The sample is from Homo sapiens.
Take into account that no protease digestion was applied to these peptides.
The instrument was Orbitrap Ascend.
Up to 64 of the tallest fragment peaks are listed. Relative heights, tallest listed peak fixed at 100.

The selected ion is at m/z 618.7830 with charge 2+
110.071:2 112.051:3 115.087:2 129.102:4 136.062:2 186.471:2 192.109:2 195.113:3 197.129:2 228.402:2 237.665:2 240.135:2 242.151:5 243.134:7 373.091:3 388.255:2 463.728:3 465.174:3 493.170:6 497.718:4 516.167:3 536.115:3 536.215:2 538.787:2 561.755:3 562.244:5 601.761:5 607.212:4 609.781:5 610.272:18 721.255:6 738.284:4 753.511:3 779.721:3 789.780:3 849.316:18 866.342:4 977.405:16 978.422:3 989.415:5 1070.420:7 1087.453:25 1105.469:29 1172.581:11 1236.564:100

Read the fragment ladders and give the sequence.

Precursor neutral mass is 1235.551 Da (m/z 618.7830, charge state 2+).

b series read N-terminus first; origin at a proton (1.007):
b 493.170: +492.163 = a stretch that the mass alone does not identify
b 607.212: +114.042 = N
b 721.255: +114.043 = a gap consistent with N, or G + G
b 849.316: +128.061 = Q
b 977.405: +128.089 = K
b 1105.469: +128.064 = Q
The gap from the last b ion to the whole peptide (MH+, less water) is 113.08, which corresponds to L/I

Reading, N- to C-terminus: [492.163 Da]N[114.043 Da]QKQL (unresolved stretches are given as masses). Each L may be isoleucine.

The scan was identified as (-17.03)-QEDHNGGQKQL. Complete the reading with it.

Gap 492.163 -> (-17.03)-QEDH (492.160)
Gap 114.043 -> GG (114.043)
Calculated mass 1235.553 Da; observed 1235.551 Da.

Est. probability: 0.99
Marked peaks: 388.26: y3, 493.17: b4, 607.21: b5, 721.26: b7, 849.32: b8, 977.41: b9, 1105.47: b10, 242.15: y2-H2O, 243.13: y2-NH3, 1087.45: b10-H2O, 465.17: a4, 609.78: p-H2O^2+, 610.27: p-NH3^2+, 1236.56: p, 110.07: imm(H)